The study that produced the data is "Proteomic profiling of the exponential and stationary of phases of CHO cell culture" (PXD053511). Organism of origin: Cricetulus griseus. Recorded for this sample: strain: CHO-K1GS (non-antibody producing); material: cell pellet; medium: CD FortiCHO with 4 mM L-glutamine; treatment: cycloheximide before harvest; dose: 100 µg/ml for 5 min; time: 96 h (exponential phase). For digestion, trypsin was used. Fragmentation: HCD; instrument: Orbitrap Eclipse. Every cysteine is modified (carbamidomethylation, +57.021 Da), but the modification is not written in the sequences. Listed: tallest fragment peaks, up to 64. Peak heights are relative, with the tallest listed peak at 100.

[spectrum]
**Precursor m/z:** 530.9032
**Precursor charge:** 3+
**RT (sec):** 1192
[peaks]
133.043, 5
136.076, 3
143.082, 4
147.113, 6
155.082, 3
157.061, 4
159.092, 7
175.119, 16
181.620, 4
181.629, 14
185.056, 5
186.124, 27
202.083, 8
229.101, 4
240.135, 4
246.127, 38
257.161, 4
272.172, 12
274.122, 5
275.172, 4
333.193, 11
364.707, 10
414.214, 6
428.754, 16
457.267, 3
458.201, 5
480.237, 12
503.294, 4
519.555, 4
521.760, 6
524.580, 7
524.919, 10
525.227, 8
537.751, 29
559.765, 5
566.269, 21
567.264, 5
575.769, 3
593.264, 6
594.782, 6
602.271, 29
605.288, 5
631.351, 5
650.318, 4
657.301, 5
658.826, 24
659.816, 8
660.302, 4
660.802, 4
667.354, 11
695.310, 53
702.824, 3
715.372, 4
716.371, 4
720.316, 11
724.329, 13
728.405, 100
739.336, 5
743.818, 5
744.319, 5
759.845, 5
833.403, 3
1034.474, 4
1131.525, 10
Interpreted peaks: 159.092 W immonium | 175.119 y1 | 185.056 b2-NH3 | 202.083 b2 | 480.237 y7++ | 525.227 p-NH3+++ | 537.751 y8++ | 593.264 y9-H2O++ | 602.271 y9++ | 695.310 y10++ | 743.818 y11-NH3++ | 744.319 y11-NH3++ isotope
Best hit: SNWEDQEQDRQR
Confidence: strong, 90%
Modifications: none | Elemental formula: C63H95N23O26 | Precursor error: +3.7 ppm | Matched intensity: 27% | Bonds covered: 5 of 11 | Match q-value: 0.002 | Measured neutral mass: 1589.688 Da | Order not shown by the fragments: S1-N2, Q6-Q11